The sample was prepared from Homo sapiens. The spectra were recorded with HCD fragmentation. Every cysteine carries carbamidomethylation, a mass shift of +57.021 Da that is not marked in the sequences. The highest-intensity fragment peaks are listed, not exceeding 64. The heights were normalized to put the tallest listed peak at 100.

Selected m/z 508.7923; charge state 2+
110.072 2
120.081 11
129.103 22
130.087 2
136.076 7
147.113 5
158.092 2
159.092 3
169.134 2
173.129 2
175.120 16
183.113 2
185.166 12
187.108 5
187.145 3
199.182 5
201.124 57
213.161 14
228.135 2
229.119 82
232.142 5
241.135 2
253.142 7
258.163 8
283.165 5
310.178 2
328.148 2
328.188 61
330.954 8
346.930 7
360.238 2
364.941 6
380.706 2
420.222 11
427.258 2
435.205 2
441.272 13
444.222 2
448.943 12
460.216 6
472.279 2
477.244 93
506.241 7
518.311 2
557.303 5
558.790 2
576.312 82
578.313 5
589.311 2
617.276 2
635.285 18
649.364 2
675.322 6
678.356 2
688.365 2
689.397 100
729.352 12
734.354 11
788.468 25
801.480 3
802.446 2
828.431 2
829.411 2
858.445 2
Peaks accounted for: 158.092 is y1-NH3 | 175.120 is y1 | 185.166 is int LV-CO | 201.124 is a2 | 213.161 is int LV | 229.119 is b2 | 310.178 is b3-H2O | 328.188 is b3 | 420.222 is y4 | 441.272 is b4 | 460.216 is y5-NH3 | 477.244 is y5 | 576.312 is y6 | 689.397 is y7 | 788.468 is y8
Ranked matches:
  DLVLVGGSTR: 0.50
  DIVLVGGSTR: 0.50
Observed mass: 1015.570 Da